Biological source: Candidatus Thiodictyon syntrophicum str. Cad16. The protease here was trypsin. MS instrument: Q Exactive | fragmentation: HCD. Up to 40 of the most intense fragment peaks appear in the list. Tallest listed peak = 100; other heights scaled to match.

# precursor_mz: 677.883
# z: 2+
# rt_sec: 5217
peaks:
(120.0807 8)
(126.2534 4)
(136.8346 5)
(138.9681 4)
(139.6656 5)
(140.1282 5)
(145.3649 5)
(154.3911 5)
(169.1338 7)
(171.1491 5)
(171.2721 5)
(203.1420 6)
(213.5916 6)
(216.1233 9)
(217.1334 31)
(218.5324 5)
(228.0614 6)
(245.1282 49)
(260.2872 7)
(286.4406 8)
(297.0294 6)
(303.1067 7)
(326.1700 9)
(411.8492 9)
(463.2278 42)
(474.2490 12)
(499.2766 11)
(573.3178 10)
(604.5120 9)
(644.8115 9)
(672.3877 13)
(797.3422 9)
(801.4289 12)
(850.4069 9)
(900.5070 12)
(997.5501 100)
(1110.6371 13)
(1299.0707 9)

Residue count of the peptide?
Its length is 12 residues.

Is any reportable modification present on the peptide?
No.

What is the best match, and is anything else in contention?
FPLPVEVVPMAR
Certainty: confident, 99%
Runners-up: none close

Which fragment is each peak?
y4	474.25
y5	573.32
y6	672.39
y7	801.43
y9	997.55
y9 2+	499.28
y10	1110.64
b2	245.13
a2	217.13
internal PVE	326.17
Imm-F	120.08

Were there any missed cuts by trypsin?
Missed sites: 0.